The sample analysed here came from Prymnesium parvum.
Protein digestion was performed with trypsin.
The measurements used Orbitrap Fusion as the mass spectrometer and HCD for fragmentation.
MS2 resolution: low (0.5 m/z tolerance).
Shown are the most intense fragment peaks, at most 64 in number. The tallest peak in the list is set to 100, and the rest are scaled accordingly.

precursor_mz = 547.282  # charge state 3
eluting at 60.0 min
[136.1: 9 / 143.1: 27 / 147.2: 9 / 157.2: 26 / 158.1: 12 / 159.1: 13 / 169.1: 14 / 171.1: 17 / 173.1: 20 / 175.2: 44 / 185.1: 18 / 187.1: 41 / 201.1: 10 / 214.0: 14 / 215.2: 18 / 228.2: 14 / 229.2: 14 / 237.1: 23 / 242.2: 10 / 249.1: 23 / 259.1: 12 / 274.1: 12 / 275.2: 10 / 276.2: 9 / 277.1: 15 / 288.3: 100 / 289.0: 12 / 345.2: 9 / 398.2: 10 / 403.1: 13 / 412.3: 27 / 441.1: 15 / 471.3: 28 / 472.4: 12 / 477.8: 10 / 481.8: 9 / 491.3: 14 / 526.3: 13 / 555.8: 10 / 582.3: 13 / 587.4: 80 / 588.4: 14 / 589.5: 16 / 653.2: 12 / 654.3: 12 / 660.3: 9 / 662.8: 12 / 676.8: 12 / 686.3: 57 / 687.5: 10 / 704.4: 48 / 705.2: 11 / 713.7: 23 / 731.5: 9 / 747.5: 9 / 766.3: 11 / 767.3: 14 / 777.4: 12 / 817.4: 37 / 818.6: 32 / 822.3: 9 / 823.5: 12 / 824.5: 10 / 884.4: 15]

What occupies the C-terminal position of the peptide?
Residue: arginine (R).

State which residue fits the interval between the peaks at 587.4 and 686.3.
Observed 98.9, residue mass 99.1, matched to valine (V).

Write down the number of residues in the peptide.
Residues: 14.

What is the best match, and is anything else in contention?
RTLTDVHIDGEDLR (firm)

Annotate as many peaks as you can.
175.2 (y1), 288.3 (y2), 403.1 (y3), 412.3 (b7^2), 477.8 (y8^2), 526.3 (b9^2), 587.4 (b5), 588.4 (b5+i), 589.5 (y5), 676.8 (b12^2), 686.3 (b6), 687.5 (b6+i), 704.4 (y6), 817.4 (y7), 823.5 (b7)

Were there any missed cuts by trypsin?
Uncut after R1; total 1.

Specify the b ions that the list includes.
b5, b6, b7, b9 and b12.